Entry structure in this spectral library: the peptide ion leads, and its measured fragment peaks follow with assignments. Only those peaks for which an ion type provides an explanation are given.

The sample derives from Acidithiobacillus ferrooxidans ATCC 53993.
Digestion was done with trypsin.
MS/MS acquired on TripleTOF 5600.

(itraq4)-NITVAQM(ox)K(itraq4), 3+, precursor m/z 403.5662
145.111	0.45 [cleaved tag]
231.162	0.16 [a1]
259.153	0.97 [b1]
291.217	1.00 [y1]
299.173	0.16 [int(VAQ)]
344.237	0.30 [a2]
372.236	0.91 [b2]
374.252	0.55 [y2-CH4SO]
438.249	0.49 [y2]
455.272	0.96 [b3-H2O]
467.271	0.12 [y7-NH3++]
473.279	0.45 [b3]
544.358	0.11 [a4]
554.345	0.31 [b4-H2O]
566.311	0.08 [y3]
572.355	0.51 [b4]
573.344	0.16 [y4-CH4SO]
620.325	0.07 [y4-NH3]
637.335	0.12 [y4]
643.379	0.14 [b5]
Confidence in the match: firm

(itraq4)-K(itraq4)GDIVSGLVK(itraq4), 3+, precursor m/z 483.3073
291.217	0.38 [y1]
390.285	0.23 [y2]
401.263	0.04 [b5++]
560.381	0.13 [y4]
589.355	1.00 [b3]
647.414	0.20 [y5]
702.434	0.17 [b4]
801.499	0.03 [b5]
Confidence in the match: firm